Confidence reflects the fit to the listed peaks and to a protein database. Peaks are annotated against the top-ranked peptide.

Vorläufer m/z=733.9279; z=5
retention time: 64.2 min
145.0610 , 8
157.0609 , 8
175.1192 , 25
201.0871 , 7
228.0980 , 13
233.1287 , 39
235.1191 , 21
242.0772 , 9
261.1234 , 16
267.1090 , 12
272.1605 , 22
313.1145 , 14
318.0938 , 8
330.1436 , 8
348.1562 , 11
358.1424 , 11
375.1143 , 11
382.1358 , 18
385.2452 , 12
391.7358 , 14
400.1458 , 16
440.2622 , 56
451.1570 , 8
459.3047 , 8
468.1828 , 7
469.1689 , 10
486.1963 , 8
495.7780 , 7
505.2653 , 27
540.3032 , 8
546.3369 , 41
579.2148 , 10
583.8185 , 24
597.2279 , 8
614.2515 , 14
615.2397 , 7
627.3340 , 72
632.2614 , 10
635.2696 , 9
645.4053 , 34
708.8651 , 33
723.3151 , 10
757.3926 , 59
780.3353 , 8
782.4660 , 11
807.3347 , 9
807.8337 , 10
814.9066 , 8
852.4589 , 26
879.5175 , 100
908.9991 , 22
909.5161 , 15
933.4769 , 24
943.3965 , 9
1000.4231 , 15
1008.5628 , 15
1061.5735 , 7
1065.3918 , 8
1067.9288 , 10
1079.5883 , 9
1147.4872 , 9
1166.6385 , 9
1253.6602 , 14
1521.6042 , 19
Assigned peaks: 879.5175 (y8) | 627.3340 (y12++) | 757.3926 (y14++) | 440.2622 (y8++) | 546.3369 (y5) | 233.1287 (int. PY-CO) | 645.4053 (y6) | 708.8651 (y13++) | 505.2653 (y14+++) | 175.1192 (y1) | 583.8185 (y11++) | 235.1191 (int. PH) | 400.1458 (b5-NH3) | 261.1234 (int. PY) | 1008.5628 (y9) | 391.7358 (y7++) | 1253.6602 (y12) | 614.2515 (b7-H2O) | 313.1145 (b4-NH3) | 267.1090 (int. HE) | 782.4660 (y7) | 348.1562 (int. PYS) | 358.1424 (int. PME) | 375.1143 (int. GSDD) | 723.3151 (int. PMEVHE) | 807.8337 (b16-NH3++) | 632.2614 (b7) | 1067.9288 (b21-H2O++) | 1166.6385 (y11) | 807.3347 (b16-H2O++) | 635.2696 (int. PYSSAE) | 1079.5883 (y10) | 330.1436 (b4) | 145.0610 (int. GS) | 540.3032 (y10++) | 459.3047 (y4) | 318.0938 (int. SDD) | 814.9066 (y15++) | 486.1963 (b6-H2O) | 615.2397 (b7-NH3) | 495.7780 (y9-H2O++) | 201.0871 (int. AE)
Candidate: QGSGSSQPMEVHEGYGFGSDDPYSSAEPHVSGVKR
Estimated probability: 0.90
Other candidates: n/a
Mods: none | Chemical formula: C155H229N45O57S | Theoretical neutral mass: 3664.6125 Da | Bonds covered: 15 of 34 | From protein: Transcription intermediary factor 1-beta (TRIM28, A0A3Q2I129)

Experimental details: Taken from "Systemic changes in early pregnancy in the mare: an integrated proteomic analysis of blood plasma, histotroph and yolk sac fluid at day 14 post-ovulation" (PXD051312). Sample organism: Equus caballus. The proteins had been digested by trypsin. Fragmentation: HCD.